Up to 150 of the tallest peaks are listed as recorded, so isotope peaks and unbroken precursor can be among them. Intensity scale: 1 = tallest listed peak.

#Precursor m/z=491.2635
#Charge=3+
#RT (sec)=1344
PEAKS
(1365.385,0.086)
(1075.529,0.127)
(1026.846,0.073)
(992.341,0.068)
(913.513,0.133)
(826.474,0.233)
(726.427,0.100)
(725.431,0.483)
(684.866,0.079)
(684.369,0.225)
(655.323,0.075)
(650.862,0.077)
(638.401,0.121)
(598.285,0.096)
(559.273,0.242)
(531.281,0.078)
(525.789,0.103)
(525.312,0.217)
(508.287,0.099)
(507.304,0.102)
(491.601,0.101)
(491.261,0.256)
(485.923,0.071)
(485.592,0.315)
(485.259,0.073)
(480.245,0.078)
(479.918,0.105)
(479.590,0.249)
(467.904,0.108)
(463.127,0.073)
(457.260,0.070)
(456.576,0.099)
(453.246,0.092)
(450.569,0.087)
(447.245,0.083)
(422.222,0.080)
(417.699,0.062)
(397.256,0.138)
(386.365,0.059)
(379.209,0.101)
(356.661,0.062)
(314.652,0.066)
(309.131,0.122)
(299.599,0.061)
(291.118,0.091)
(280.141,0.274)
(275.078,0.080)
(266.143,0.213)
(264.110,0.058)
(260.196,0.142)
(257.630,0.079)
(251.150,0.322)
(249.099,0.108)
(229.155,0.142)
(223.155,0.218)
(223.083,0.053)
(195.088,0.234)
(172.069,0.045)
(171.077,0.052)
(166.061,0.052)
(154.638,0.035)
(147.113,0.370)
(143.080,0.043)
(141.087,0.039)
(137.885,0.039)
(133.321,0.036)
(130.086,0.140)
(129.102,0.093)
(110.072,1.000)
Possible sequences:
- NGHIHSTSLQHIK - 99%
PTMs: none; Molecular formula: C63H102N22O19; Calculated monoisotopic mass: 1470.7692 Da; Error: -0.3 ppm; Explained intensity: 71%; Protein: Transmembrane protein 236 (TMEM236, Q5W0B7); Position in protein: 161-173; Neutral mass: 1470.769 Da; Stretches of unproven order: none
Fragment ions:
immonium H: 110.072
y1-H2O: 129.102
y1-NH3: 130.086
y1: 147.113
b2: 172.069
internal-GH: 195.088
internal-HI-CO: 223.155
internal-HI: 251.150
y2: 260.196
b5++: 280.141
b3-H2O: 291.118
b3: 309.131
b6-H2O++: 314.652
internal-LQH: 379.209
y3: 397.256
b8++: 417.699
b4: 422.222
y12+++: 453.246
y8++: 457.260
precursor-H2O+++: 485.259
precursor-NH3+++: 485.592
precursor-NH3+++ isotope: 485.923
precursor+++: 491.261
precursor+++ isotope: 491.601
y4-H2O: 507.304
y4-NH3: 508.287
y4: 525.312
y9++: 525.789
a5: 531.281
b5: 559.273
b11-NH3++: 598.285
y5: 638.401
y11++: 650.862
y6: 725.431
y6 isotope: 726.427
y7: 826.474
y8: 913.513
b10: 1075.529

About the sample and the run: Sample source (organism): Homo sapiens. Fragmentation | HCD.